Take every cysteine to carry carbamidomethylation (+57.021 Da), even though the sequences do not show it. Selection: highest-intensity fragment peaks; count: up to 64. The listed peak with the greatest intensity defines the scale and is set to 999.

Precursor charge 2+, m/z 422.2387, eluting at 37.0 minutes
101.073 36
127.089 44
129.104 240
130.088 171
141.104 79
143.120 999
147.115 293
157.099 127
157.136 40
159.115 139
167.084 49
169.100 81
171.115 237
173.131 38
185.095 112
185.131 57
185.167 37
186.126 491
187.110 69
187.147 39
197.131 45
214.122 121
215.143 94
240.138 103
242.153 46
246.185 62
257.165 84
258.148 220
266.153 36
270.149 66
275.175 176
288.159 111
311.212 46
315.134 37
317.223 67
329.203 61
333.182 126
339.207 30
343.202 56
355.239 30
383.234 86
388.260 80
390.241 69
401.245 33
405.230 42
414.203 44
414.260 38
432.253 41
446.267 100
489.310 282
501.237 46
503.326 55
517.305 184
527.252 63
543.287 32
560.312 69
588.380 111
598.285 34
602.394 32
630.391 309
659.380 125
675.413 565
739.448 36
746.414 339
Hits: {"PSVQDAVK": "99%"}
Formula: C36H62N10O13
Monoisotopic mass: 842.4498 Da
Error: +15.5 ppm
Bond coverage: 7 of 7
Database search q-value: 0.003
Protein: Chaperone protein DnaK (dnaK, A0A1D2KP24)
Protein positions: 317-324
Organism: Brochothrix thermosphacta
Stretches of unproven order: none
Fragment annotation: {"101.073": "Q immonium", "129.104": "y1-H2O", "130.088": "y1-NH3", "147.115": "y1", "157.099": "a2", "167.084": "b2-H2O", "185.095": "b2", "246.185": "y2", "266.153": "b3-H2O", "315.134": "internal-QDA", "317.223": "y3", "414.203": "internal-VQDA", "432.253": "y4", "527.252": "b5", "543.287": "y5-NH3", "560.312": "y5", "659.380": "y6", "746.414": "y7"}

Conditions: Sample conditions: material: bacterial cells; medium: meat simulation medium; time: exponential growth phase. Protein cleavage by trypsin. How were the spectra acquired? On Q Exactive HF-X, using HCD.